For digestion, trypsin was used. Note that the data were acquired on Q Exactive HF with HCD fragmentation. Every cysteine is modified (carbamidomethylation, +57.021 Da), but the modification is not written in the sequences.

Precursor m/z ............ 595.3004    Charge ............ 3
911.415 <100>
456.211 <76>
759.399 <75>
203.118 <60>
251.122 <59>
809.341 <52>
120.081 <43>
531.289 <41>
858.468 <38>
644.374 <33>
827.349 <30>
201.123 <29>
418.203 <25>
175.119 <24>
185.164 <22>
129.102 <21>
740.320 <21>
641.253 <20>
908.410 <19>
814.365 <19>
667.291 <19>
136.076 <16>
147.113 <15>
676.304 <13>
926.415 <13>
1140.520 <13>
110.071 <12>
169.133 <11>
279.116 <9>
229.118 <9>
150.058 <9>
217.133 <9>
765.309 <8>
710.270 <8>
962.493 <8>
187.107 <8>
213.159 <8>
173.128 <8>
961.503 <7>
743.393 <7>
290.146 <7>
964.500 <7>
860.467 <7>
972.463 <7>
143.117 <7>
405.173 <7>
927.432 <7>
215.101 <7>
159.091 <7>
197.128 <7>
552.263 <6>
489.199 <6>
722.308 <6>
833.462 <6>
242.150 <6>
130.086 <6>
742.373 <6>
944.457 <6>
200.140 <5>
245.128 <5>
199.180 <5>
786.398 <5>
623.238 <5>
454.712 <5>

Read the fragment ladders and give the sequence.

The 3+ precursor ion, m/z 595.3004, has neutral mass 1782.879 Da.

y ladder as read from the C-terminus, with water plus a proton (19.018) as the base:
y1 175.119: +156.101 = R
y2 290.146: +115.027 = D
y3 418.203: +128.057 = Q
y4 531.289: +113.086 = L/I
y5 644.374: +113.085 = L/I
y6 759.399: +115.025 = D
y7 858.468: +99.069 = V
Final y -> MH+: 925.42 = a gap, left open

Starting from a proton (1.007), the b series reads from the N-terminus:
b 641.253: +640.246 = a gap, left open
b 740.320: +99.067 = V
b 827.349: +87.029 = S
b 926.415: +99.066 = V
b 1140.520: +214.105 = a gap that fits D + V (order open)

Reading, N- to C-terminus: [640.246]VSVVDLLQDR (unresolved stretches are given as masses). Read L as L or I.

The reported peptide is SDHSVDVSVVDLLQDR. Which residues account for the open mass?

The gap of 640.246 is SDHSVD, calculated 640.245.
The whole peptide comes to 1782.875 Da, against 1782.879 measured.

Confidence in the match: 0.99
Peaks accounted for:
- immonium H, 110.07
- y1, 175.12
- y2, 290.15
- b8-H2O²⁺, 405.17
- y3, 418.20
- b9-H2O²⁺, 454.71
- y4, 531.29
- b6-H2O, 623.24
- b6, 641.25
- y5, 644.37
- b7-H2O, 722.31
- b7, 740.32
- y6-NH3, 742.37
- y6, 759.40
- b8-H2O, 809.34
- b8, 827.35
- y7, 858.47
- b9-H2O, 908.41
- b9, 926.42
- b11, 1140.52